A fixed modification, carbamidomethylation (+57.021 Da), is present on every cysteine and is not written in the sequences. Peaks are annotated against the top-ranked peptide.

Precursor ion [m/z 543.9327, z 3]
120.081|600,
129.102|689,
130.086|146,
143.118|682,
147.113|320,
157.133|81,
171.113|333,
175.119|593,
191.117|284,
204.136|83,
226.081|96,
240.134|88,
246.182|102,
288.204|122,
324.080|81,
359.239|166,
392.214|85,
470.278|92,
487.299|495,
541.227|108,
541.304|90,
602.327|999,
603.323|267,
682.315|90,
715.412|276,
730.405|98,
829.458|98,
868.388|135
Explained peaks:
175.119	y1
240.134	b2-H2O
288.204	y2
359.239	y3
470.278	y4-NH3
487.299	y4
541.227	b5-NH3
602.327	y5
715.412	y6
829.458	y7
Top candidate: KEDANQDNLDQALR, probability 99%
Modifications: none
Elemental formula: C65H108N22O27
Calculated monoisotopic mass: 1628.7754 Da
Mass error: +0.5 ppm
Bond coverage: 7 of 13
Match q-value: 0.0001
Source protein: AO13 ankyrin (unc-44, Q17343)
Precursor neutral mass: 1628.776 Da

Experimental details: Sample species: Caenorhabditis elegans. The study asks how C. elegans encodes a learned salt concentration, and seeks neuronal targets of the kinase PKC-1. Neuron-specific proteins were biotinylated by pan-neuronal TurboID and enriched with streptavidin. Total and phosphopeptide profiles were then compared between pkc-1 loss-of-function mutants and worms expressing gain-of-function pkc-1 pan-neuronally, in triplicate. Recorded for this sample: material: whole animals, neuronal proteins labelled by TurboID; genotype: pkc-1(nj3) loss of function; pan-neuronal TurboID; time: young adult; extract: streptavidin-enriched proteins, total peptides. Digestion of the proteins employed trypsin. These are HCD spectra acquired on Q Exactive HF.